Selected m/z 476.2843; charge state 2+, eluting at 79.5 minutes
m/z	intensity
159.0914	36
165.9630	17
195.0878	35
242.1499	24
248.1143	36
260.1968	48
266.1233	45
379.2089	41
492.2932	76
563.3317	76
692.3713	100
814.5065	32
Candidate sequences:
1. HQIIAELK (99%)
Modified residues: none
Chemical formula: C43H74N12O12
Calculated mass: 950.5549 Da
Bonds covered: 6 of 7
Fragment ions: 242.15 internal QI | 248.11 b2-H2O | 260.20 y2 | 266.12 b2 | 379.21 b3 | 492.29 b4 | 563.33 b5 | 692.37 b6 | 814.51 y7

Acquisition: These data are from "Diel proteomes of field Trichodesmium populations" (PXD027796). Proteins were subjected to digestion with trypsin. Instrument used: Q Exactive HF.